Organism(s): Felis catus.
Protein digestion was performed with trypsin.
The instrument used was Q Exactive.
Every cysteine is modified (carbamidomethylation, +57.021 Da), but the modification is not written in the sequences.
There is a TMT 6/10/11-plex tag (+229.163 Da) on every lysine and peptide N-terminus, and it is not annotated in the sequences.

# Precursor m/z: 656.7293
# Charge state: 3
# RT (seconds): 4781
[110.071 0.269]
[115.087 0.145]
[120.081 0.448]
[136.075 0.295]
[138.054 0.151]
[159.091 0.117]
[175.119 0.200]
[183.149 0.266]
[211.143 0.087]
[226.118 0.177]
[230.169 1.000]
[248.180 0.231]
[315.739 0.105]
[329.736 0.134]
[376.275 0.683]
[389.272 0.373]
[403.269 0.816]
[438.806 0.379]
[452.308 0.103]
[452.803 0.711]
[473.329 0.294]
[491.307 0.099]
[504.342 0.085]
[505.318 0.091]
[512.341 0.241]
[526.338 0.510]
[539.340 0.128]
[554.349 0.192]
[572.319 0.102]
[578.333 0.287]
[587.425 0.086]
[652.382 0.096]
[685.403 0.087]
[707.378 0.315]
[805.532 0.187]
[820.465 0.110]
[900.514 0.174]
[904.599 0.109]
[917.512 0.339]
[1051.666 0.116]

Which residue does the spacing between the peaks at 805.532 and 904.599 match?
The gap comes to 99.067. The residue that fits is valine (V), residue mass 99.068.

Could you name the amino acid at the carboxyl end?
Lysine, K.

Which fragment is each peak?
120.081	imm F
183.149	internal PI-CO
211.143	internal PI
230.169	cleaved tag
329.736	b2++
376.275	y1
403.269	b3++
452.803	b4++
491.307	y2
526.338	b5++
578.333	y3
587.425	b1
707.378	y4
805.532	b3
820.465	y5
904.599	b4
917.512	y6
1051.666	b5

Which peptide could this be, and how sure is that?
KAFVFPIESDK [99%]

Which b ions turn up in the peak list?
b1, b2, b3, b4 and b5.

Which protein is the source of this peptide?
Pentraxin family member (CRP, A0ABI7XJI2), residues 26 to 36.

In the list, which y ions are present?
y1, y2, y3, y4, y5 and y6.